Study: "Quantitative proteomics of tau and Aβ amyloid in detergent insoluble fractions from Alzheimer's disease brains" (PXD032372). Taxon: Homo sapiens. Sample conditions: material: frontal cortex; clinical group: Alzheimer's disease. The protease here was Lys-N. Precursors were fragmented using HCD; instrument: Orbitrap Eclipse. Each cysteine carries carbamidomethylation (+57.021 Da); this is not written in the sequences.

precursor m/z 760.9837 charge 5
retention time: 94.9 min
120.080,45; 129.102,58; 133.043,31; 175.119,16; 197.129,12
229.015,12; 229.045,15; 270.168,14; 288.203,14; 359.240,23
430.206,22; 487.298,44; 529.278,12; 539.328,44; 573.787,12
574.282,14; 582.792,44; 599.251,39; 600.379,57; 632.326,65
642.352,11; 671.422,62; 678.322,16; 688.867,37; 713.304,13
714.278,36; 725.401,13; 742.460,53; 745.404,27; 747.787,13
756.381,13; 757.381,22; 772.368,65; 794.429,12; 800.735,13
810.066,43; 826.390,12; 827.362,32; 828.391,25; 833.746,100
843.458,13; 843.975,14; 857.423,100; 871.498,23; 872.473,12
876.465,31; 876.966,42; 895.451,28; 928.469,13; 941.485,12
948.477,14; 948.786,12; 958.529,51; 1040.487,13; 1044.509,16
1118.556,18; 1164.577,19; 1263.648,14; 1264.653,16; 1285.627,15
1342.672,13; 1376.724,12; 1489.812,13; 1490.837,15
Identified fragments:
  175.119 y1 +R
  288.203 y2 +I
  359.240 y3 +A
  487.298 y4 +Q
  600.379 y5 +L
  671.422 y6 +A
  742.460 y7 +A
  871.498 y8 +E
  958.529 y9 +S
  1118.556 y10 +C
  642.352 b6
  757.381 b7 +D
  772.368 b22+++
  810.066 b23+++ +L
  833.746 b24+++ +A
  1285.627 b25++ +A
  857.423 b25+++
  948.477 b27+++ +LC
  133.043 Imm-C(cam)
Peptide: KLADDVDLEQVANETHGHVGADLAALCSEAALQAIR, 90%
Modified residues: only the fixed ones
Calculated mass: 3799.8799 Da
Mass error: +0.6 ppm
Explained intensity: 44%
Order taken from the database: K1-V6, L8-D22